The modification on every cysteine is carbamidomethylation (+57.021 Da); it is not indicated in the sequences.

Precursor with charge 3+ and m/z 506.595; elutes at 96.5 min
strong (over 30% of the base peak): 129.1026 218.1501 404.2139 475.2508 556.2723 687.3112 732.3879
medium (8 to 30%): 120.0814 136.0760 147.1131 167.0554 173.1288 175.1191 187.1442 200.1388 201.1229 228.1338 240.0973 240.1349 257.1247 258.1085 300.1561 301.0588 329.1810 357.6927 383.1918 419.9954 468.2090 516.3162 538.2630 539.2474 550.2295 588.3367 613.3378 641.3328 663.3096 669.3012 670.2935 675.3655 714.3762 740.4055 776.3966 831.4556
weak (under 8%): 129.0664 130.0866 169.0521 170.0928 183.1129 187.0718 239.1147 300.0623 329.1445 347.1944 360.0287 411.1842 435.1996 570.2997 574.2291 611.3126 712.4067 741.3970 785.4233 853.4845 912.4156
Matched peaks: 732.3879 = y8, 475.2508 = y5, 687.3112 = b6, 404.2139 = y4, 556.2723 = b5, 129.1026 = y1-18, 218.1501 = y2, 539.2474 = b5-17, 675.3655 = y7, 714.3762 = y8-18, 468.2090 = b4-17, 669.3012 = b6-18, 588.3367 = y6, 538.2630 = b5-18, 201.1229 = y2-17, 831.4556 = y9, 257.1247 = b2, 147.1131 = y1, 240.0973 = b2-17, 300.1561 = internal-IDA, 329.1810 = y3-18, 258.1085 = internal-AGE, 357.6927 = y8-18^2, 200.1388 = y2-18, 187.0718 = internal-DA, 912.4156 = b9-18, 239.1147 = b2-18, 347.1944 = y3, 329.1445 = internal-AGEA, 129.0664 = internal-AG, 130.0866 = y1-17
Call: QQIDAMVGSLAGEAK [high]
PTMs: none
Chemical formula: C63H108N18O23S
Matched intensity: 67%
Bond coverage: 11 of 14
Species: Homo sapiens
Residues the ladder does not order: I3-A5

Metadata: The sample material stems from Homo sapiens. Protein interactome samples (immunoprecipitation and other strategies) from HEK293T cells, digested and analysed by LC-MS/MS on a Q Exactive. The sample: strain: HEK293T; material: cells. Enzyme used for proteolysis: trypsin. Ions fragmented via HCD.